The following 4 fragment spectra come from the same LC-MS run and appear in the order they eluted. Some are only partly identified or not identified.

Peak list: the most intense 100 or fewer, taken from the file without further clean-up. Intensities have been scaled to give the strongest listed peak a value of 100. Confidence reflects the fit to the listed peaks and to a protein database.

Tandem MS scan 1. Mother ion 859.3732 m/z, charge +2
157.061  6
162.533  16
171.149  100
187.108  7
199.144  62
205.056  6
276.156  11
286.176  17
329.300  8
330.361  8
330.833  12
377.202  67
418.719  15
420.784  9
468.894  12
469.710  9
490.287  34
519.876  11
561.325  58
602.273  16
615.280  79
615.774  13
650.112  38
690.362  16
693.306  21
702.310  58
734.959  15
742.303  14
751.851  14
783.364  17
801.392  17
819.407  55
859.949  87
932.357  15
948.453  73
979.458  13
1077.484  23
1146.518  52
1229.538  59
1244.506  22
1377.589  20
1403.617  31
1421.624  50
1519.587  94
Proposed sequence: VVSSTS[+79.9663]EEEEALTEK, 0.95
Ion assignments: 171.15 = a_2, 187.11 = int. VS, 199.14 = b_2, 276.16 = y_2, 286.18 = b_3, 377.20 = y_3, 490.29 = y_4, 561.33 = y_5, 690.36 = y_6, 801.39 = y_7-H2O, 819.41 = y_7, 948.45 = y_8, 1077.48 = y_9, 1146.52 = y_10-H3PO4, 1244.51 = y_10, 1421.62 = y_13-H3PO4, 1519.59 = y_13

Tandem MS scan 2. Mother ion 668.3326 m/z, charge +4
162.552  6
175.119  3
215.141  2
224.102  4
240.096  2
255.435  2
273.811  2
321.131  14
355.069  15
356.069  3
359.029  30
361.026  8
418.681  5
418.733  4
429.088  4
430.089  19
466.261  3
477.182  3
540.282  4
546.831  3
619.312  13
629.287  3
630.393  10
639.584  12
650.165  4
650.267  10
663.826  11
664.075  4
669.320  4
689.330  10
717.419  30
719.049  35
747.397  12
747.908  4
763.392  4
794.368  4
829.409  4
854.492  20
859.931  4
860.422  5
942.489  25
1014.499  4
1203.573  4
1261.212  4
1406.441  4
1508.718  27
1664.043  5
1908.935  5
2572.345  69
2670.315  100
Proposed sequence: EREVDSLLHC[+57.0215]SLS[+79.9663]PLHSGLSVVR, 0.75; else EREVDSLLHC[+57.0215]S[+79.9663]LSPLHSGLSVVR, 0.15
Ion assignments (best match): 175.12 = y_1, 418.73 = y_8-H2O^2, 540.28 = b_9^2, 629.29 = b_5, 630.39 = y_6, 663.83 = precursor-H2O^4, 664.08 = precursor-NH3^4, 717.42 = y_7, 747.40 = y_14-H3PO4^2, 829.41 = b_7, 854.49 = y_8, 859.93 = b_15-H3PO4^2, 942.49 = b_8, 1508.72 = b_13-H3PO4, 2670.32 = precursor

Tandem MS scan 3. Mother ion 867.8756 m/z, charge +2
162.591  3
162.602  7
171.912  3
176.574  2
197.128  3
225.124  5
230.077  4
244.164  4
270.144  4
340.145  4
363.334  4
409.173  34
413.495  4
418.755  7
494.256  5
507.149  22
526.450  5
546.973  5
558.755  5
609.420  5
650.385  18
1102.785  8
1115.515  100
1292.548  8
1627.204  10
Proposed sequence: [-17.0265]-QLS[+79.9663]DIPEEGDTAATPK, 0.90
Ion assignments: 197.13 = a_2, 225.12 = b_2, 244.16 = y_2, 270.14 = int. ATP, 409.17 = b_4-H3PO4, 507.15 = b_4, 1115.52 = y_11, 1292.55 = b_13-H3PO4

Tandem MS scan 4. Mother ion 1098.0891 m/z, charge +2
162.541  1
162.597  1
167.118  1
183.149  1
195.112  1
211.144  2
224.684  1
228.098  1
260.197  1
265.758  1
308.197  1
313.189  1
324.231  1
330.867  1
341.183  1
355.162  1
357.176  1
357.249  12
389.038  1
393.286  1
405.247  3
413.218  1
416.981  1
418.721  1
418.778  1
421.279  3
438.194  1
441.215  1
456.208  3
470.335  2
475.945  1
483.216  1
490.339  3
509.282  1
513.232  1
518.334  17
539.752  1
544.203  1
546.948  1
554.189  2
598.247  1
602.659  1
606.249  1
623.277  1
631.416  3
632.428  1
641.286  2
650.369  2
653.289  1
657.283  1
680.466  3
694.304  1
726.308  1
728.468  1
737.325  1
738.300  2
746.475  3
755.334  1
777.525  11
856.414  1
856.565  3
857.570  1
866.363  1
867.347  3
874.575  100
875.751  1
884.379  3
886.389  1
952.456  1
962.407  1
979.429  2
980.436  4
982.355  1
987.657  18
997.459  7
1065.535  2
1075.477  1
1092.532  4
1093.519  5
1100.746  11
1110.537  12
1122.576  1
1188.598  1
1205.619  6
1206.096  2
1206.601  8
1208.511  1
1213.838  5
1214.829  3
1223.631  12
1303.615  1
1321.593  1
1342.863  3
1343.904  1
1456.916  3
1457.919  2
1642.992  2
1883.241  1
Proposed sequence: T[+79.9663]GSLDGQNELLLPPPIIPLK, 0.65; else TGS[+79.9663]LDGQNELLLPPPIIPLK, 0.35
Ion assignments (best match): 167.12 = int. PP-CO, 183.15 = int. LP-CO, 195.11 = int. PP, 211.14 = int. LP, 228.10 = b_3-H3PO4, 260.20 = y_2, 308.20 = int. LPP, 341.18 = b_4-H3PO4, 357.18 = int. NEL, 357.25 = y_3, 405.25 = int. LPPP, 421.28 = int. LLPP, 456.21 = b_5-H3PO4, 470.34 = y_4, 513.23 = b_6-H3PO4, 518.33 = int. PPPII, 554.19 = b_5, 631.42 = int. PPIIPL, 641.29 = b_7-H3PO4, 680.47 = y_6, 755.33 = b_8-H3PO4, 777.53 = y_7, 874.58 = y_8, 884.38 = b_9-H3PO4, 982.36 = b_9, 987.66 = y_9, 997.46 = b_10-H3PO4, 1100.75 = y_10, 1110.54 = b_11-H3PO4, 1208.51 = b_11, 1213.84 = y_11, 1223.63 = b_12-H3PO4, 1303.62 = b_12-H2O, 1321.59 = b_12, 1342.86 = y_12, 1456.92 = y_13, 1457.92 = y_13 iso1

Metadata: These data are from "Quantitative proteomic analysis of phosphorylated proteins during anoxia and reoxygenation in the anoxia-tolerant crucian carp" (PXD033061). Organism(s): Carassius carassius. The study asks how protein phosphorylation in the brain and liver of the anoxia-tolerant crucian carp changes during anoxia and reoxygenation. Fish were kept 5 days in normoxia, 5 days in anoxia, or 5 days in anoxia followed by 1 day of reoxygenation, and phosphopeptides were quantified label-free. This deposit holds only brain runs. Conditions of this sample: material: brain; extract: phosphopeptides (TiO2 enrichment). The protein sample was treated with trypsin for digestion. Instrument: Q Exactive.